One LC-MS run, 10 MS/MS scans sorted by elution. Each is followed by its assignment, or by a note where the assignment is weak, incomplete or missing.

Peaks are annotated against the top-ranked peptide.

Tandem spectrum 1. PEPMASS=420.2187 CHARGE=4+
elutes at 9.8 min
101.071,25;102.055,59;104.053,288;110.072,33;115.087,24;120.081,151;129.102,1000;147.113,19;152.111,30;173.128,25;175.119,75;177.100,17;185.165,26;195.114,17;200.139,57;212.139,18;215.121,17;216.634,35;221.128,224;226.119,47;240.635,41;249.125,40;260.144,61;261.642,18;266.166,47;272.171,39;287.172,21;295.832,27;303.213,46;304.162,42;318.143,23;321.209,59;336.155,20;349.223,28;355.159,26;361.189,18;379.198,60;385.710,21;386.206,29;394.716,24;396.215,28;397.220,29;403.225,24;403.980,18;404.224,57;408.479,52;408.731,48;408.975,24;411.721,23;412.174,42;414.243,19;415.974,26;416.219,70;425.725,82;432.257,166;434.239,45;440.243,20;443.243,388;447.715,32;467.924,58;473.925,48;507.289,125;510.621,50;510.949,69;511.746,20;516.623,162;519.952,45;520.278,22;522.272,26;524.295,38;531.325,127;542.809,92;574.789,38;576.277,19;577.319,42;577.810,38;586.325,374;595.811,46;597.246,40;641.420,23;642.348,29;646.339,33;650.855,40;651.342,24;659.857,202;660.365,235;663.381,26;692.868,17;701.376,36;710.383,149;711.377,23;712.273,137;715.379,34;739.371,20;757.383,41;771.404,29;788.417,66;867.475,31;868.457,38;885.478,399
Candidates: unknown

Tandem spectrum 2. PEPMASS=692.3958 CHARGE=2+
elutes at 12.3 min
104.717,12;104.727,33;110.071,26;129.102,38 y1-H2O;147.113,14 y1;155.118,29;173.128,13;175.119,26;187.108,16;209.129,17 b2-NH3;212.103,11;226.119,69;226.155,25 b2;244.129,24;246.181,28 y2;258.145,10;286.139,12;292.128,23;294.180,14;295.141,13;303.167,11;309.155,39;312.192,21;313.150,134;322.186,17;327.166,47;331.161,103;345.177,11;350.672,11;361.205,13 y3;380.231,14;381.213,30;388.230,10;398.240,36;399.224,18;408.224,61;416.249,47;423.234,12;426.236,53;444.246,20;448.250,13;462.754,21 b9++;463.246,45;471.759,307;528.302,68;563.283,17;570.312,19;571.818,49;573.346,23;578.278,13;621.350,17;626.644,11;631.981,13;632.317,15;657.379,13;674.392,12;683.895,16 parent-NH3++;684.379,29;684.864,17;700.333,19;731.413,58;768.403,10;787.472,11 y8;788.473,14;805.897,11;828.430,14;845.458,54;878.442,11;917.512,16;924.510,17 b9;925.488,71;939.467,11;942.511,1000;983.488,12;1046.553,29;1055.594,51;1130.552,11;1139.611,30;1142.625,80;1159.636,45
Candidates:
#1 (+26)-AKLEEAGAKVDVK, 25%
#2 PYRRHIISWR, 5%
Different peptides fit this precursor.

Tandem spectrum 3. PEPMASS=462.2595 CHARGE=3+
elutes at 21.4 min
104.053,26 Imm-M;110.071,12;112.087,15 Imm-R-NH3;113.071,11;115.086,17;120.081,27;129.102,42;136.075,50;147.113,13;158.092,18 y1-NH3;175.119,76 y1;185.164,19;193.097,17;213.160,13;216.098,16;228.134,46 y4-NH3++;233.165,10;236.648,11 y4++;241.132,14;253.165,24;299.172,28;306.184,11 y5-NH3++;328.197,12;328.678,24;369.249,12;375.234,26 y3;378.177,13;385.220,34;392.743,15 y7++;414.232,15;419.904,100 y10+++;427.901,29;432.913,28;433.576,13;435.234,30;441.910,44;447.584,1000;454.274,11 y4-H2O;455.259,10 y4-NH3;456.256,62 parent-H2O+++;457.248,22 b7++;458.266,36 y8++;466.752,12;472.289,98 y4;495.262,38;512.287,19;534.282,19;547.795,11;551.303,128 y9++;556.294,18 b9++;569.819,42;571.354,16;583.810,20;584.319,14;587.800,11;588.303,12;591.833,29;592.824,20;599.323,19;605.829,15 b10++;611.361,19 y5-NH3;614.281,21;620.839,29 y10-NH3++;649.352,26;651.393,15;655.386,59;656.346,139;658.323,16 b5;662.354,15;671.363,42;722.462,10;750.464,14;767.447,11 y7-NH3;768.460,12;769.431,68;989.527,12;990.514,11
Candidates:
#1 (+26)-TRWMGVRPTVR, 80%

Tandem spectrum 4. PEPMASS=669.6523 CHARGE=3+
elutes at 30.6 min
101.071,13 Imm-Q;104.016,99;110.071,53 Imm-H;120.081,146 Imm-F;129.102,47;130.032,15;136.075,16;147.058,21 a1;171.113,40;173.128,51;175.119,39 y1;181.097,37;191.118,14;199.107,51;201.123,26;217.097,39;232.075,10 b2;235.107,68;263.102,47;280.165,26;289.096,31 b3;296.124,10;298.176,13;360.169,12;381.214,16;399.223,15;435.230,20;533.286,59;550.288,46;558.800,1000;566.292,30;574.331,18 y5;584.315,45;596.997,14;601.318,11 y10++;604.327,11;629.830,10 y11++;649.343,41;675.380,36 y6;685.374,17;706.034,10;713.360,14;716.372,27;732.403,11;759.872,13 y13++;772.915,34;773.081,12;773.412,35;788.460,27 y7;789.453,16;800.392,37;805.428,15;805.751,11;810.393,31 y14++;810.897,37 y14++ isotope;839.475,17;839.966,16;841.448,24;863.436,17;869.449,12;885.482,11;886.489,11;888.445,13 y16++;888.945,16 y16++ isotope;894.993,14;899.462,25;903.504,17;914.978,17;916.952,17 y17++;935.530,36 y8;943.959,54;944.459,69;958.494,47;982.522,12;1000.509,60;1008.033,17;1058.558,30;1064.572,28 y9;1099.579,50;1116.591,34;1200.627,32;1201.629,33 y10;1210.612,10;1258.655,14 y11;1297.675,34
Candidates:
#1 C(pam)GGVTMEGHEFLTSLQAR, 75%

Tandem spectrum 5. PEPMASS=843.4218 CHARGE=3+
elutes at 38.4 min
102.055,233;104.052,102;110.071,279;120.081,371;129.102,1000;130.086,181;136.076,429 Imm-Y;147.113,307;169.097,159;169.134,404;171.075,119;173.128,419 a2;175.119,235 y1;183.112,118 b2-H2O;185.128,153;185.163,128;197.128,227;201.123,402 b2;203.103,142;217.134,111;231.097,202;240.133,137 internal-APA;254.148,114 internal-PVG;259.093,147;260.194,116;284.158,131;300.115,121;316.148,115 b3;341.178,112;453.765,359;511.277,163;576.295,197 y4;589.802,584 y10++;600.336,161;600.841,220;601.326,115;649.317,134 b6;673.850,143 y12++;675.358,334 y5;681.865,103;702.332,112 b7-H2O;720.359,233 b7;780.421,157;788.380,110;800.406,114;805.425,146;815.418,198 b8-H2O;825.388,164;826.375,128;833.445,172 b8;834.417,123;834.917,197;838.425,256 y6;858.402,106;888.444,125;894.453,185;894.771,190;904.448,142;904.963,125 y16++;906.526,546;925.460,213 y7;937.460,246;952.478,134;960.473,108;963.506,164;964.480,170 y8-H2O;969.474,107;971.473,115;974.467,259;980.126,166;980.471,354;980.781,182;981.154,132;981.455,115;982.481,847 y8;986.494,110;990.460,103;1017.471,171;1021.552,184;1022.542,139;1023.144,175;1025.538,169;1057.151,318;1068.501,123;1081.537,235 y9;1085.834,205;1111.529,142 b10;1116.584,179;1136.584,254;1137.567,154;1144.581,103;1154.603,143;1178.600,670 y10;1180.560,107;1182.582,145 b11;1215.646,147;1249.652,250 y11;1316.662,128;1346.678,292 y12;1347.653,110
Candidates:
#1 LSDLGYAIYDAPAPVGSYVQC(pam)VR, 70%

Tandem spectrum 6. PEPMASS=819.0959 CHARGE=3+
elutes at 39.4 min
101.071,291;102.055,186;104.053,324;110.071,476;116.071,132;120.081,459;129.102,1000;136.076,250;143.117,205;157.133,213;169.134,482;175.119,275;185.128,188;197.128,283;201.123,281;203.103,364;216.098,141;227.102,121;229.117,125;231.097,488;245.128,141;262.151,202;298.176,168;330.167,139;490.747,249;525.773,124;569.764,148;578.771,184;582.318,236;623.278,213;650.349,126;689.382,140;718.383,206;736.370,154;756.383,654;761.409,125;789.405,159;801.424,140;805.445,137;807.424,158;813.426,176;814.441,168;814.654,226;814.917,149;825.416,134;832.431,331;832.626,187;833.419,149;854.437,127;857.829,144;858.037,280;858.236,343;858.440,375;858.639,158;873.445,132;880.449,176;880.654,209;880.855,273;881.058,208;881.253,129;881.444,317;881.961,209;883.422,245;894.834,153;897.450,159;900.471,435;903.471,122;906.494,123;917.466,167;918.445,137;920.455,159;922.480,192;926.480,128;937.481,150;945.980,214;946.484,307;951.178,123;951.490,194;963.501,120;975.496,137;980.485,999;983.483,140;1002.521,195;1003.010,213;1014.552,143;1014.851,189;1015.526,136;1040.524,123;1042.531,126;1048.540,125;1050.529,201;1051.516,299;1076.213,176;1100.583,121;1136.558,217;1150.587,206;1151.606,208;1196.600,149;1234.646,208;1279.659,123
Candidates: no confident match

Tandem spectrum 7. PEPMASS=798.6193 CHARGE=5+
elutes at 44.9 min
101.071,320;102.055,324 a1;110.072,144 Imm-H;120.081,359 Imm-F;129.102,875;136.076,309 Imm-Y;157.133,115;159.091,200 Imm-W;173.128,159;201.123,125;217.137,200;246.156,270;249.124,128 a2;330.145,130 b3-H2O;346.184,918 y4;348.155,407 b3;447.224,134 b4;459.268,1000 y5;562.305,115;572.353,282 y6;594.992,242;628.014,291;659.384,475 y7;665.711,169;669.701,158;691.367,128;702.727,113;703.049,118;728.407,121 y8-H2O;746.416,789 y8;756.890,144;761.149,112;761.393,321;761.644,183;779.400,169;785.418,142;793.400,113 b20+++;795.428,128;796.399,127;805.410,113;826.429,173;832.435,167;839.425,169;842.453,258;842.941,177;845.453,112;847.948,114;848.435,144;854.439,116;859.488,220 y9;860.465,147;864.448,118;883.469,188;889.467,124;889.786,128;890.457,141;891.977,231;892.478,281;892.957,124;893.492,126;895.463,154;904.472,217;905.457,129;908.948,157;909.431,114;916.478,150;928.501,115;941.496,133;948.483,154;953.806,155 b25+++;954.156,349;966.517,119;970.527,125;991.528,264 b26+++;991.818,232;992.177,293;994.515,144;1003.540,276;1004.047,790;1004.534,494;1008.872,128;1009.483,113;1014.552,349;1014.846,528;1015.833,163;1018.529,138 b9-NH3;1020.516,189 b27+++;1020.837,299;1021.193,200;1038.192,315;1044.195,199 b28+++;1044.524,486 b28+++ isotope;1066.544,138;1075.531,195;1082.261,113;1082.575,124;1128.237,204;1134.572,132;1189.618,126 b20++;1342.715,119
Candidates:
#1 EFAVPYSKLHLAWRLPC(pam)SAHPDTPALSALSSILGGGR, 30%

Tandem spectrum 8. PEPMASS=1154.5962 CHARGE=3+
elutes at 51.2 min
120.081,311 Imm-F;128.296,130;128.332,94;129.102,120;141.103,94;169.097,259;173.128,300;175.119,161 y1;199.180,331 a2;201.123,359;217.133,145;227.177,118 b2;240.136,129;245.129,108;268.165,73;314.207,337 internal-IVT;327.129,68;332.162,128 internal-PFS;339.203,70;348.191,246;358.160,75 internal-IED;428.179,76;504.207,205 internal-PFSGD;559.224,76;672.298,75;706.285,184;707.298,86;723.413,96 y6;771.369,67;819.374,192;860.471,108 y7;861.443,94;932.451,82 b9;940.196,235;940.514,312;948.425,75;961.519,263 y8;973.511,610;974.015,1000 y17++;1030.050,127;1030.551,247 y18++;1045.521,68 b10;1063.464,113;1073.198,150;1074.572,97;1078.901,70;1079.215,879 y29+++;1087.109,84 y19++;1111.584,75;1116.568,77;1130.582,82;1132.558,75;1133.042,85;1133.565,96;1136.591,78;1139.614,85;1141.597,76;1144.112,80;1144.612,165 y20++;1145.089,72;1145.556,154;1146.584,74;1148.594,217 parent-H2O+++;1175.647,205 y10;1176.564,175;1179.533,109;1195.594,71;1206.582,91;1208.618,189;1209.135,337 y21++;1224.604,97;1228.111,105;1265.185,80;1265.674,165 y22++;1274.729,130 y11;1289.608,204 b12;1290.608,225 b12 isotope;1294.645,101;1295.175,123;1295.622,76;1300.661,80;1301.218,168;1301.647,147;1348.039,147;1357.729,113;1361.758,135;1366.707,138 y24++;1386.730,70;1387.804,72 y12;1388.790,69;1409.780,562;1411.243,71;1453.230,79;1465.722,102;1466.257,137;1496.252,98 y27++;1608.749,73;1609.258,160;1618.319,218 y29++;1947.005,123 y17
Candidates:
#1 IIPFSGDMAIEDLIPN(deam)DTMIVTITHSGYIKR, 85%

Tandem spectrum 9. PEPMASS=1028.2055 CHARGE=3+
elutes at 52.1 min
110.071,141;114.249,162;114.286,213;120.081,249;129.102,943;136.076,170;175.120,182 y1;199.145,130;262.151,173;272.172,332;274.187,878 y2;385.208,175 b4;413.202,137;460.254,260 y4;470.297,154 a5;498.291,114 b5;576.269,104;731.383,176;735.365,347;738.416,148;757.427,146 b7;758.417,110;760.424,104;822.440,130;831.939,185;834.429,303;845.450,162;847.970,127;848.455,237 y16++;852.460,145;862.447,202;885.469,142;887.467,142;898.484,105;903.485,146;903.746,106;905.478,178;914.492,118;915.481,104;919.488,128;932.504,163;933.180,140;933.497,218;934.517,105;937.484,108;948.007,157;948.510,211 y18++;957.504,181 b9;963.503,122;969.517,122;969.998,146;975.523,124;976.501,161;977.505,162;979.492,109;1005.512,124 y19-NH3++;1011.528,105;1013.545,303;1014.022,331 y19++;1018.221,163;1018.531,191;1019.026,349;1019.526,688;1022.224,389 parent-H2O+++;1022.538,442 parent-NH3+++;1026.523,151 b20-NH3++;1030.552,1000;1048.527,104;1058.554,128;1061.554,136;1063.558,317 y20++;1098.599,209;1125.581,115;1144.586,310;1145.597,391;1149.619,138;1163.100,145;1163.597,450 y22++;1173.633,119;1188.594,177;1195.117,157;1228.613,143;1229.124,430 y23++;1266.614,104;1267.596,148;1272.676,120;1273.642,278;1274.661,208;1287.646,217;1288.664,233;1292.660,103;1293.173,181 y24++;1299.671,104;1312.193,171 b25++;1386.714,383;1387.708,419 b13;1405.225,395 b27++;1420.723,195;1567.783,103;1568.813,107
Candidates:
#1 VLDGIKMEAVMAEPDAVN(deam)ALIRAVDADVR, 50%

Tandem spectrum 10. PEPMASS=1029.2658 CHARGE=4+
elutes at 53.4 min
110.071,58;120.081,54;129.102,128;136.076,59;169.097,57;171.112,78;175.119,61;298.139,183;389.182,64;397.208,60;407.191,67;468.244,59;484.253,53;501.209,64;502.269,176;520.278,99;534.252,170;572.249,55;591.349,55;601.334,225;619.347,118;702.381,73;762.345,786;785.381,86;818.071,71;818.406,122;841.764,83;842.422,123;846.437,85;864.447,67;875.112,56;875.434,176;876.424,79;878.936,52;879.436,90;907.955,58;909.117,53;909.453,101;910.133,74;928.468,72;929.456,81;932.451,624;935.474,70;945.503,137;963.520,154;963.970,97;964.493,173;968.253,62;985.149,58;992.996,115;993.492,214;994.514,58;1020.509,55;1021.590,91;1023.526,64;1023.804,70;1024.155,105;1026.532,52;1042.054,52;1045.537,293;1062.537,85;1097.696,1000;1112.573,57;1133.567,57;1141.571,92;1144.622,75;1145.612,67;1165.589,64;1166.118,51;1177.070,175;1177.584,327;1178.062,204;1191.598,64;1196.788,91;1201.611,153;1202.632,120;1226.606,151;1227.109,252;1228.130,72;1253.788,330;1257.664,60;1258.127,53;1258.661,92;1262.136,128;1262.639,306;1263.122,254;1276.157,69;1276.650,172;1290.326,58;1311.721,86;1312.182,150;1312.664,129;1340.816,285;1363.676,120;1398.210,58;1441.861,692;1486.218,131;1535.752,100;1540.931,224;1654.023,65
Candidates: no confident match

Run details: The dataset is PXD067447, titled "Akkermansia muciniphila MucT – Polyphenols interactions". In terms of species, the sample is from Akkermansia muciniphila ATCC BAA-835. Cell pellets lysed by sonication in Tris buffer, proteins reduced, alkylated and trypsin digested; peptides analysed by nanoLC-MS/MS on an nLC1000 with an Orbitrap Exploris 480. Experimental condition: strain: MucT (ATCC BAA-835); material: cells; medium: basal medium; treatment: vehicle control; time: 21 h. The peptides come from proteins digested with trypsin. Precursors were fragmented using HCD; instrument: Orbitrap Exploris 480.